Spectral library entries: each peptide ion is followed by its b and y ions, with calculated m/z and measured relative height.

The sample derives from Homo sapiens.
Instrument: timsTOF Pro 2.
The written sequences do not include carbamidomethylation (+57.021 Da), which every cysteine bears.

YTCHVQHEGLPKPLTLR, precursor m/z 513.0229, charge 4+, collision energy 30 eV
288.203	340 y2
389.251	241 y3
502.335	1000 y4
556.733	468 b9^2
599.388	950 y5
613.275	362 b10^2
661.276	340 b5
727.482	354 y6
824.535	298 y7
937.619	390 y8
994.641	312 y9

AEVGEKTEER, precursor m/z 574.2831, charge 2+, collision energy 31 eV
304.162	604 y2
433.204	854 y3
534.252	208 y4
662.347	958 y5
715.362	771 b7
791.389	562 y6
844.405	521 b8
848.411	1000 y7
947.479	792 y8
973.447	708 b9

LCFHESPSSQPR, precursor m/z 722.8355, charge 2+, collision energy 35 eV
274.122	766 b2
400.230	958 y3
558.249	468 b4
671.347	1000 y6
687.292	575 b5
758.379	234 y7
774.324	851 b6
887.422	213 y8
1024.481	213 y9
1171.549	724 y10

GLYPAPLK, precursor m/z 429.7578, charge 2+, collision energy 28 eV
260.197	116 y2
357.250	1000 y3
428.287	558 y4
525.340	454 y5
688.403	345 y6

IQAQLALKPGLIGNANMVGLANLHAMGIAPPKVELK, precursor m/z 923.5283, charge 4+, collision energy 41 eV
242.150	912 b2
313.187	147 b3
389.239	221 y3
441.246	779 b4
482.303	721 b9^2
526.329	353 y10^2
554.330	574 b5
567.356	1000 b11^2
625.367	618 b6
695.897	368 y13^2
709.430	147 b14^2
744.948	147 b15^2
844.979	397 y16^2
881.545	162 y8
930.032	368 y18^2
979.566	368 y19^2
994.630	338 y9
1020.620	147 b10
1051.651	868 y10
1102.108	529 y21^2
1133.704	794 b11
1137.627	338 y22^2
1182.692	147 y11
1246.788	323 b12
1405.780	485 b28^2
1413.280	147 y28^2
1441.299	147 b29^2

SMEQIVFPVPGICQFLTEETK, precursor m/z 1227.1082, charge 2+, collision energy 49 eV
348.122	217 b3
377.203	412 y3
476.181	1000 b4
506.246	268 y4
589.265	412 b5
688.333	567 b6
720.377	299 y6
835.402	454 b7
995.504	227 y8
1031.523	474 b9
1155.535	299 y9
1185.597	113 b11
1268.619	278 y10
1325.641	247 y11
1422.693	227 y12
1521.762	433 y13
1618.815	526 y14

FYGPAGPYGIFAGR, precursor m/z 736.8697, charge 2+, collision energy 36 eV
232.140	392 y2
303.178	231 y3
311.139	415 b2
368.160	354 b3
450.246	969 y4
465.213	192 b4
536.250	362 b5
563.330	492 y5
593.272	208 b6
620.352	608 y6
783.415	77 y7
880.468	1000 y8
937.489	992 y9
1008.526	500 y10
1023.493	77 b10
1105.579	77 y11
1162.600	423 y12
1241.599	208 b12
1325.664	277 y13

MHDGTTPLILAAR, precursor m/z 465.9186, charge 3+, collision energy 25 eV
269.107	547 b2
317.193	312 y3
384.134	188 b3
430.277	875 y4
542.203	828 b5
543.361	1000 y5
643.250	578 b6
656.445	922 y6
740.303	469 b7
853.387	375 b8
966.471	312 b9

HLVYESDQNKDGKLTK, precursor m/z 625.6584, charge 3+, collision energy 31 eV
251.150	871 b2
350.219	416 b3
361.245	337 y3
395.245	327 y7^2
513.282	396 b4
546.361	317 y5
573.809	228 y10^2
617.325	248 y11^2
642.325	653 b5
661.388	307 y6
665.307	574 b11^2
681.847	356 y12^2
693.818	475 b12^2
763.378	564 y13^2
789.483	99 y7
812.912	317 y14^2
814.407	99 b14^2
844.384	1000 b7
869.455	356 y15^2
903.526	109 y8
972.442	198 b8
1086.485	555 b9
1146.611	119 y10
1233.643	277 y11
1362.686	99 y12
1525.749	327 y13

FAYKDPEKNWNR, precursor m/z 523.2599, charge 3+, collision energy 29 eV
382.176	707 b3
423.714	172 y6^2
472.241	689 y7^2
475.241	862 y3
529.754	793 y8^2
589.284	466 y4
593.802	345 y9^2
675.333	965 y10^2
710.852	655 y11^2
717.379	672 y5
846.422	466 y6
943.474	896 y7
1058.501	1000 y8

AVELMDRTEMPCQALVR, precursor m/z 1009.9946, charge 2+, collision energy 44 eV
413.239	393 b4
843.451	232 y7
974.491	554 y8
1045.498	1000 b9
1176.539	821 b10

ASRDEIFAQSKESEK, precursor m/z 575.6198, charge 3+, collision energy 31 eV
315.178	233 b3
354.182	567 y6^2
363.187	311 y3
410.203	811 b7^2
418.211	522 y7^2
445.722	378 b8^2
453.730	278 y8^2
492.230	244 y4
527.264	633 y9^2
553.267	1000 b10^2
559.247	456 b5
617.315	778 b11^2
620.325	533 y5
672.331	844 b6
681.836	422 b12^2
707.357	633 y6
725.352	378 b13^2
819.400	633 b7
835.416	156 y7
890.437	578 b8
906.453	433 y8
1018.495	511 b9
1053.521	344 y9
1105.527	522 b10

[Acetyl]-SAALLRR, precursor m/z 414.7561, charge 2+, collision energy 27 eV
272.124	616 b3
385.208	356 b4
444.304	521 y3
498.292	356 b5
557.388	891 y4
628.425	1000 y5
654.393	274 b6
699.462	658 y6

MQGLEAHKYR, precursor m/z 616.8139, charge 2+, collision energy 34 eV
260.106	847 b2
317.128	341 b3
338.182	588 y2
430.212	271 b4
466.277	1000 y3
603.336	859 y4
630.292	118 b6
674.373	588 y5
803.416	294 y6
916.500	259 y7
973.521	659 y8
1101.580	247 y9